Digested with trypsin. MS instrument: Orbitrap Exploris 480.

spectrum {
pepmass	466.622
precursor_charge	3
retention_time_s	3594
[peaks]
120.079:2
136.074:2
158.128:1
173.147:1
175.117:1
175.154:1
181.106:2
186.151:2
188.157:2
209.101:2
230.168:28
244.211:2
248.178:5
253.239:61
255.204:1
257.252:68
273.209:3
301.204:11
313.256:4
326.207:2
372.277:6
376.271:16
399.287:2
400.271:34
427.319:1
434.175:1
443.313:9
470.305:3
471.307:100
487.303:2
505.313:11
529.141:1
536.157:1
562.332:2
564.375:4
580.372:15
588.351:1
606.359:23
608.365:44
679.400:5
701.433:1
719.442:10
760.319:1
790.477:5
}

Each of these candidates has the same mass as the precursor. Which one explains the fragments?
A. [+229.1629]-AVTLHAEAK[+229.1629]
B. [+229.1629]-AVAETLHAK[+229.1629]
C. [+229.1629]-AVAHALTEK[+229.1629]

Choice C, [+229.1629]-AVAHALTEK[+229.1629]. Tally of matched b and y ions: 3 for A, 4 for B and 10 for C.

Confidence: 99%
Peaks accounted for: 376.271 [y1] | 505.313 [y2] | 606.359 [y3] | 719.442 [y4] | 790.477 [y5] | 301.204 [b1] | 400.271 [b2] | 471.307 [b3] | 608.365 [b4] | 679.400 [b5] | 487.303 [y2-H2O] | 588.351 [y3-H2O] | 701.433 [y4-H2O] | 273.209 [a1] | 372.277 [a2] | 443.313 [a3] | 580.372 [a4] | 181.106 [int AH-CO] | 209.101 [int AH] | 230.168 [whole tag]